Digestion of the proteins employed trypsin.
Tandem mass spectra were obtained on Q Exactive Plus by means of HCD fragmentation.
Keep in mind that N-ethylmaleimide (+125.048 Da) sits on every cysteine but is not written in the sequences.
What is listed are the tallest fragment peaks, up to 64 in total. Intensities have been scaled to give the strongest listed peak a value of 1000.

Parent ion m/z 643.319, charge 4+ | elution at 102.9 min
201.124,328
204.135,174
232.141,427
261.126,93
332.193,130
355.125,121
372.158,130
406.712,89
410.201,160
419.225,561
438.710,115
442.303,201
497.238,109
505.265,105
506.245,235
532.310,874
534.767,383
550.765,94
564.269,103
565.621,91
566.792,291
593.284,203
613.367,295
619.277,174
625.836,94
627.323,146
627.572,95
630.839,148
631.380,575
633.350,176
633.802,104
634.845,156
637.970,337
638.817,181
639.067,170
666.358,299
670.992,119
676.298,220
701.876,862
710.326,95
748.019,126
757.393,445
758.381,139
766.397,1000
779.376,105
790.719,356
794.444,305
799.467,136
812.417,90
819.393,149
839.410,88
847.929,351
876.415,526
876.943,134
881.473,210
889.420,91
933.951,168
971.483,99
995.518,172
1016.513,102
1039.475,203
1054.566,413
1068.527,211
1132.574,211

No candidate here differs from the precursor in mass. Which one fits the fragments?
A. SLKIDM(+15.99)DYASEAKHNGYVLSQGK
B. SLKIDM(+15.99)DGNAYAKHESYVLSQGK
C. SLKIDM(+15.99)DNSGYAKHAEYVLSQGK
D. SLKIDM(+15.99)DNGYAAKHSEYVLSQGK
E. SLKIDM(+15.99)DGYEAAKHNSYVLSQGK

E, that is, SLKIDM(+15.99)DGYEAAKHNSYVLSQGK. Totals of matched b and y ions: 14 for A, 19 for B, 14 for C, 14 for D and 27 for E.

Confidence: 0.99
Peaks accounted for: {"766.40": "y14²⁺", "532.31": "y5", "701.88": "y13²⁺", "631.38": "y6", "419.23": "y4", "876.42": "b8", "757.39": "y14-H2O²⁺", "790.72": "y21³⁺", "847.93": "y15²⁺", "201.12": "b2", "794.44": "y7", "666.36": "y12²⁺", "613.37": "y6-H2O", "566.79": "y10²⁺", "1132.57": "y10", "881.47": "y8", "1039.48": "b9", "442.30": "b4", "638.82": "precursor-H2O⁴⁺", "204.14": "y2", "995.52": "y9", "639.07": "precursor-NH3⁴⁺", "933.95": "y17²⁺", "410.20": "b7²⁺", "819.39": "b7", "630.84": "y11²⁺", "627.32": "precursor-CH4SO⁴⁺", "332.19": "y3", "748.02": "y20³⁺", "438.71": "b8²⁺", "779.38": "b14-H2O²⁺", "710.33": "y19³⁺", "627.57": "precursor-CH4SO⁴⁺ M+1", "565.62": "y15³⁺", "812.42": "b8-CH4SO", "839.41": "y15-NH3²⁺"}